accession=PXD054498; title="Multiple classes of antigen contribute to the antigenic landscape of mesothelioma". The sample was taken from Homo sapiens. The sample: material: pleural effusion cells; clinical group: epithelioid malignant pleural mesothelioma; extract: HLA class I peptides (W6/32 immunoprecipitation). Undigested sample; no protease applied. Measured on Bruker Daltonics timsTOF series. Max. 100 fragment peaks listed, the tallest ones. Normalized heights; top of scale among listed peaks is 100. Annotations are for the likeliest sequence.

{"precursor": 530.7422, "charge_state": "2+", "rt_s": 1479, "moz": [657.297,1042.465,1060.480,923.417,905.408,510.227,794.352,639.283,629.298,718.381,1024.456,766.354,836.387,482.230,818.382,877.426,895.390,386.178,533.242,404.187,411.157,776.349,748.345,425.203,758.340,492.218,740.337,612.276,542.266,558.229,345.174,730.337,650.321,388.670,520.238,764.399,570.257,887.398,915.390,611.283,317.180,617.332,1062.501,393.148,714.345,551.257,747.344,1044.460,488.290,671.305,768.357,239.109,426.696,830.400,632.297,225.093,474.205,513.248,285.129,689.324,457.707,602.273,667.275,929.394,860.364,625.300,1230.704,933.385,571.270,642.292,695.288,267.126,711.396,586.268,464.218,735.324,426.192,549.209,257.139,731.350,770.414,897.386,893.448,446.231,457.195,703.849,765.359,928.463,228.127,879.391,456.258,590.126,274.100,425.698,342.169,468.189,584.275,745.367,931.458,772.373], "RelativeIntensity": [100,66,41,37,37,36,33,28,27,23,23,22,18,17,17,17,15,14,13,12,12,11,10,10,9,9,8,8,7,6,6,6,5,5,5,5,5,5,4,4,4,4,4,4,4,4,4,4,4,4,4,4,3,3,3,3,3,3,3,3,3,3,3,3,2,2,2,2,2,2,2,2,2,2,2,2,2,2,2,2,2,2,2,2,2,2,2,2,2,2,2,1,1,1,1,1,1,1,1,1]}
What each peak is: b2 225.093, int HT 239.109, int FH-CO 257.139, y2 267.126, int SAD 274.100, int FH 285.129, y3-H2O 386.178, b7-H2O++ 388.670, b4-H2O 393.148, y3 404.187, b4 411.157, a5 482.230, b5-H2O 492.218, b5 510.227, y4-H2O 533.242, y4 551.257, a6 629.298, y5-H2O 632.297, b6-H2O 639.283, y5 650.321, b6 657.297, y6-H2O 747.344, y6 765.359, a7 766.354, b7-H2O 776.349, b7 794.352, y7-H2O 818.382, y7 836.387, b8 895.390, y8-H2O 905.408, y8 923.417, p 1060.480
Best hit: HSADVFHTF
Posterior probability: 0.99
Other candidates: none close
Modifications: none; Formula: C49H65N13O14; Theoretical neutral mass: 1059.4774 Da; Share of listed intensity explained: 61%; Cleavages seen: 8 of 8; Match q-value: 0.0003; Protein match: Prostacyclin synthase (PTGIS, Q16647); Protein positions: 199-207; Protein's organism: Homo sapiens; Measured neutral mass: 1059.470 Da; Order not fixed by the main ion series: none